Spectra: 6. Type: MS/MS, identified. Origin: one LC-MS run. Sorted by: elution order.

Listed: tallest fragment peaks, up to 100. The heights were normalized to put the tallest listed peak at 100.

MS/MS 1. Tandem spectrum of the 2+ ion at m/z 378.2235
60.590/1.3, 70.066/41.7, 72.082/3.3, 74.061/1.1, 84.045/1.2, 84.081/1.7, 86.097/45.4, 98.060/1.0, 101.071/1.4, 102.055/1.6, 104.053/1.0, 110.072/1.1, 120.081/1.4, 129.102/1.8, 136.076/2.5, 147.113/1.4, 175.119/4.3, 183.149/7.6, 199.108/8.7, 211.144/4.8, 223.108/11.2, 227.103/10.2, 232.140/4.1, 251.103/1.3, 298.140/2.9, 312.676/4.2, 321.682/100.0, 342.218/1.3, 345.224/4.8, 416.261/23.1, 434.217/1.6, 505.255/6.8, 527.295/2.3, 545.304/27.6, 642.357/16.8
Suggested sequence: LPEALGR
Estimated probability: 0.85
Alternatives: IPEAIGR (0.15)
What each peak is (first sequence): 70.07 (P immonium); 84.05 (E-H2O immonium); 86.10 (L/I immonium); 102.06 (E immonium); 175.12 (y(1)); 183.15 (a(2)); 199.11 (internal-PE-CO); 211.14 (b(2)); 227.10 (internal-PE); 232.14 (y(2)); 298.14 (internal-PEA); 312.68 (y(6)-H2O++); 321.68 (y(6)++); 345.22 (y(3)); 416.26 (y(4)); 527.30 (y(5)-H2O); 545.30 (y(5)); 642.36 (y(6))

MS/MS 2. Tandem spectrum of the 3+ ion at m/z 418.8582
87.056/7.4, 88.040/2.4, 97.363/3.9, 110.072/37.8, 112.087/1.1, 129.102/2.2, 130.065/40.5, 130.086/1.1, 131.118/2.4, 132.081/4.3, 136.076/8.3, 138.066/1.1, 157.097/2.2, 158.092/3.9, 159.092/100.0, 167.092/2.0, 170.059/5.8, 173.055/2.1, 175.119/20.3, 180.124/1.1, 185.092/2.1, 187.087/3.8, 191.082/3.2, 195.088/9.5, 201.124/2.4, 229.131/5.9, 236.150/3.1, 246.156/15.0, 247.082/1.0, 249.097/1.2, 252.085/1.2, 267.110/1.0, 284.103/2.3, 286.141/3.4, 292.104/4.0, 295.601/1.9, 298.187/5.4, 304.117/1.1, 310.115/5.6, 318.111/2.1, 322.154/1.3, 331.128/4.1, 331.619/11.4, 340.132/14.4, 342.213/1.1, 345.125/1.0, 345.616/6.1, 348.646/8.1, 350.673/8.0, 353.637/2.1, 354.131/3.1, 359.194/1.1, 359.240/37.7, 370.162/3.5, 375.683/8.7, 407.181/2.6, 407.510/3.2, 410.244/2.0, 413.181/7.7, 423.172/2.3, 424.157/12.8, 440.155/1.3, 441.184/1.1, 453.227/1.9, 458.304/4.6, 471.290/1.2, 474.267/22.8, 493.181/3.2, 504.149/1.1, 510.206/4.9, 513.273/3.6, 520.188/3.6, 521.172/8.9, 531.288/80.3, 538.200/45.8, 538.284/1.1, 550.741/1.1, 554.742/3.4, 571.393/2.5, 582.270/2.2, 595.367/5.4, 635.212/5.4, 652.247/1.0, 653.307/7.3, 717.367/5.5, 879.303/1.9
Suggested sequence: HGDNNWGDIAR
Estimated probability: 0.99
What each peak is: 87.06 (N immonium); 88.04 (D immonium); 110.07 (H immonium); 112.09 (R-NH3 immonium); 158.09 (y(1)-NH3); 159.09 (W immonium); 167.09 (a(2)); 173.06 (internal-GD); 175.12 (y(1)); 180.12 (y(3)++); 195.09 (b(2)); 229.13 (y(2)-NH3); 246.16 (y(2)); 286.14 (internal-GDI); 292.10 (b(3)-H2O); 310.12 (b(3)); 342.21 (y(3)-NH3); 350.67 (y(6)-NH3++); 353.64 (b(6)-H2O++); 354.13 (b(6)-NH3++); 359.24 (y(3)); 413.18 (prec-NH3+++); 424.16 (b(4)); 440.16 (b(8)-NH3++); 474.27 (y(4)); 510.21 (a(5)); 513.27 (y(5)-H2O); 520.19 (b(5)-H2O); 521.17 (b(5)-NH3); 531.29 (y(5)); 538.20 (b(5)); 550.74 (y(10)-NH3++); 717.37 (y(6)); 879.30 (b(8)-NH3)

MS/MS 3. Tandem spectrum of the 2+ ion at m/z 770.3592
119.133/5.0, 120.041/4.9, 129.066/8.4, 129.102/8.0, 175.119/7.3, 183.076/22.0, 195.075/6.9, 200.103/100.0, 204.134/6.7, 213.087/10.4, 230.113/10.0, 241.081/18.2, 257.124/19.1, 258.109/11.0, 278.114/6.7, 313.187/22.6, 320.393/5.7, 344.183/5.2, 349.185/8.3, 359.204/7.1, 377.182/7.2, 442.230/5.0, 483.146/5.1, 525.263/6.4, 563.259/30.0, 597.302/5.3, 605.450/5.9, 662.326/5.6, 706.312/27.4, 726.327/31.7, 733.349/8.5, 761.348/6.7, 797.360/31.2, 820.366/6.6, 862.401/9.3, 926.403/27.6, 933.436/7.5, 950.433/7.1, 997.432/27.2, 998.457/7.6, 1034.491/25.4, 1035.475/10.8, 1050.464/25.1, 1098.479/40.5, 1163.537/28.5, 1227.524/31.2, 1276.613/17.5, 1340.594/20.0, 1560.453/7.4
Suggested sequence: AQLETAEAYGM[Oxidation]SPR
Estimated probability: 0.99
What each peak is: 175.12 (y(1)); 183.08 (b(2)-NH3); 200.10 (b(2)); 313.19 (b(3)); 344.18 (internal-LET); 359.20 (y(3)); 442.23 (b(4)); 525.26 (b(5)-H2O); 563.26 (y(5)); 662.33 (y(6)-CH4SO); 726.33 (y(6)); 761.35 (prec-H2O++); 797.36 (y(7)); 862.40 (y(8)-CH4SO); 926.40 (y(8)); 933.44 (y(9)-CH4SO); 997.43 (y(9)); 1034.49 (y(10)-CH4SO); 1098.48 (y(10)); 1163.54 (y(11)-CH4SO); 1227.52 (y(11)); 1276.61 (y(12)-CH4SO)

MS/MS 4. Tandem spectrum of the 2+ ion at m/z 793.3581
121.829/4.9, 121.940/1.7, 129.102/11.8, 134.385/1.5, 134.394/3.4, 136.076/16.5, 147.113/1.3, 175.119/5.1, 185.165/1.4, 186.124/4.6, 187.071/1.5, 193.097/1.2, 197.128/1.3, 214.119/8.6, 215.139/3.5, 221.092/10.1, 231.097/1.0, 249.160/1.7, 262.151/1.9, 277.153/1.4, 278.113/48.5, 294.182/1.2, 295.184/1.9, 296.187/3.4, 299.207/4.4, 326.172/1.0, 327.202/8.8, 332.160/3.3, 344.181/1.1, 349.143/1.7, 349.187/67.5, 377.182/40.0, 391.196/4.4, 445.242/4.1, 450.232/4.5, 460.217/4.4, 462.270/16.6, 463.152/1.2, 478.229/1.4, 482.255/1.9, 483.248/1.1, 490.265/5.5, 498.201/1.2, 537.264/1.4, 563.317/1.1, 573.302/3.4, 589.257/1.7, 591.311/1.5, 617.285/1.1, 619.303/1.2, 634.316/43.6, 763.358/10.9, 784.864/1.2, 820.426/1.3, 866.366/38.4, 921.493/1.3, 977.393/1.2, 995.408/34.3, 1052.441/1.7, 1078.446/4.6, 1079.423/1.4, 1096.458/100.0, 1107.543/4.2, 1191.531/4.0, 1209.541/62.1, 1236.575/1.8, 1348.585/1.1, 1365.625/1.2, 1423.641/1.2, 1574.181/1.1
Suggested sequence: YGGVITECEPSTSSR
Estimated probability: 0.90
What each peak is: 136.08 (Y immonium); 175.12 (y(1)); 193.10 (a(2)); 197.13 (internal-IT-H2O); 214.12 (internal-GGV); 215.14 (internal-IT); 221.09 (b(2)); 231.10 (internal-TE); 262.15 (y(2)); 278.11 (b(3)); 326.17 (internal-ITE-H2O); 327.20 (internal-GGVI); 332.16 (y(3)-NH3); 344.18 (internal-ITE); 349.19 (y(3)); 377.18 (b(4)); 450.23 (y(4)); 462.27 (a(5)); 463.15 (internal-TECE); 490.27 (b(5)); 537.26 (y(5)); 563.32 (a(6)); 573.30 (b(6)-H2O); 591.31 (b(6)); 617.29 (y(6)-NH3); 634.32 (y(6)); 763.36 (y(7)); 866.37 (y(8)); 977.39 (y(9)-H2O); 995.41 (y(9)); 1078.45 (y(10)-H2O); 1079.42 (y(10)-NH3); 1096.46 (y(10)); 1191.53 (y(11)-H2O); 1209.54 (y(11)); 1365.63 (y(13))

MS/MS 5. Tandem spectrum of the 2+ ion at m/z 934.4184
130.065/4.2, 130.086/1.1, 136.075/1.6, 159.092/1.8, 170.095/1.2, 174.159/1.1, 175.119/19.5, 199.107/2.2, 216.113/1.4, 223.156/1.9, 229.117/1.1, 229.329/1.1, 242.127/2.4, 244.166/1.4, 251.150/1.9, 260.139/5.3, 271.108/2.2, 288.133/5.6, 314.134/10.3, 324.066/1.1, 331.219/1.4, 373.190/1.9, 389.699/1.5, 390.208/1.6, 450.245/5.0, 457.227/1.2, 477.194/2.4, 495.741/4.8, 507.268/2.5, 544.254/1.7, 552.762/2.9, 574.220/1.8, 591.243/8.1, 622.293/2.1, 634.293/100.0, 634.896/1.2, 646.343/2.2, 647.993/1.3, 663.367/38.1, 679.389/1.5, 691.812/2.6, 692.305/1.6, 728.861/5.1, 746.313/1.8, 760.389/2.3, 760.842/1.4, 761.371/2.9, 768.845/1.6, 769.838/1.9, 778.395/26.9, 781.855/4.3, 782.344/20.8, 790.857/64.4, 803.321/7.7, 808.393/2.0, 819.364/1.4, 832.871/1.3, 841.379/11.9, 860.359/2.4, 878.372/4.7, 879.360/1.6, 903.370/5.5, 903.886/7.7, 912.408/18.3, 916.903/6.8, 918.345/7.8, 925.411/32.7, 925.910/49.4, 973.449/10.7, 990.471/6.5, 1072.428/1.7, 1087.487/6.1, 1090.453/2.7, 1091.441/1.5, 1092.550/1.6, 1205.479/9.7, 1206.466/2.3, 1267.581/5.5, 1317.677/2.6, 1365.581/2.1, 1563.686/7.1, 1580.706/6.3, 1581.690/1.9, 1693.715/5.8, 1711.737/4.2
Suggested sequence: WTPTDYNPDDFANRR
Estimated probability: 0.99
What each peak is: 136.08 (Y immonium); 159.09 (W immonium); 175.12 (y(1)); 199.11 (internal-TP); 260.14 (a(2)); 288.13 (b(2)); 314.13 (internal-PTD); 331.22 (y(2)); 477.19 (internal-PTDY); 495.74 (y(8)++); 544.25 (y(9)-NH3++); 552.76 (y(9)++); 591.24 (internal-PTDYN); 634.29 (y(10)++); 646.34 (y(5)-NH3); 663.37 (y(5)); 691.81 (y(11)++); 746.31 (b(6)-H2O); 760.39 (y(6)-H2O); 761.37 (y(6)-NH3); 778.40 (y(6)); 781.86 (y(13)-H2O++); 782.34 (y(13)-NH3++); 790.86 (y(13)++); 832.87 (y(14)-NH3++); 841.38 (y(14)++); 860.36 (b(7)-H2O); 878.37 (b(7)); 925.41 (prec-H2O++); 925.91 (prec-NH3++); 973.45 (y(8)-NH3); 990.47 (y(8)); 1072.43 (b(9)-H2O); 1087.49 (y(9)-NH3); 1090.45 (b(9)); 1205.48 (b(10)); 1267.58 (y(10)); 1365.58 (y(11)-NH3); 1563.69 (y(13)-NH3); 1580.71 (y(13)); 1693.72 (b(14))

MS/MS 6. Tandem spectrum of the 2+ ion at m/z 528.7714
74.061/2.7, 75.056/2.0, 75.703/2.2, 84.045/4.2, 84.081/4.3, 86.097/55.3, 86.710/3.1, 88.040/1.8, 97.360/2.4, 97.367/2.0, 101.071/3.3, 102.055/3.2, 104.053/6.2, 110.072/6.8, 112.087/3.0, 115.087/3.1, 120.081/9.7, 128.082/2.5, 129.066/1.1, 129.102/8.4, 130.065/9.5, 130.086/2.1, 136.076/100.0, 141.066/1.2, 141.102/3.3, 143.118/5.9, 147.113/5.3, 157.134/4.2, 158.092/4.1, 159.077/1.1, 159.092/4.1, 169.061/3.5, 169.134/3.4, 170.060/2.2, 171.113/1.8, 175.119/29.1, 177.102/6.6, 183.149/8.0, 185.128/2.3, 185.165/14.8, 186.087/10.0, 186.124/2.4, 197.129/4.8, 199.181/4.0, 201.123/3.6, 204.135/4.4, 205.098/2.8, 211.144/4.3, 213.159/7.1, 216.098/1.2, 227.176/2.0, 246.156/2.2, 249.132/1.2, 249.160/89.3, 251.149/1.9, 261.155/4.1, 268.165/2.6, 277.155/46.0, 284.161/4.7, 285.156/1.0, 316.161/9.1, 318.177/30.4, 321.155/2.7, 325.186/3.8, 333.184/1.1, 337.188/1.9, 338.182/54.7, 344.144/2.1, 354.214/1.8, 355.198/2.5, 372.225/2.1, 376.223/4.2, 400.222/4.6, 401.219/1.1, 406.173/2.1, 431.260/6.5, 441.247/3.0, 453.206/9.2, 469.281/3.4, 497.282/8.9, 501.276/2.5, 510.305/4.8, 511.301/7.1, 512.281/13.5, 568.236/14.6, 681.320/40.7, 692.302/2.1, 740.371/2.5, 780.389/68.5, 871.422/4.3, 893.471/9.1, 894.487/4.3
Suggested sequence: YLVLDDYR
Estimated probability: 0.99
What each peak is: 86.10 (L/I immonium); 88.04 (D immonium); 112.09 (R-NH3 immonium); 136.08 (Y immonium); 158.09 (y(1)-NH3); 175.12 (y(1)); 185.17 (internal-LV-CO); 213.16 (internal-LV); 249.16 (a(2)); 277.16 (b(2)); 321.16 (y(2)-NH3); 338.18 (y(2)); 344.14 (internal-LDD); 376.22 (b(3)); 453.21 (y(3)); 568.24 (y(4)); 681.32 (y(5)); 780.39 (y(6)); 893.47 (y(7))

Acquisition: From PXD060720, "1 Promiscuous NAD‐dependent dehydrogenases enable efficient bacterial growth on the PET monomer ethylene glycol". This one is from Paracoccus denitrificans SD1. Cell pellets lysed in detergent with heat and sonication, reduced (TCEP), alkylated (iodoacetamide), SP3 cleanup and tryptic digest, C18 desalting; nanoLC C18 reversed-phase, Orbitrap, data-independent acquisition. Cleavage enzyme: trypsin. The spectra come from Orbitrap Exploris 480, and fragmentation was by HCD.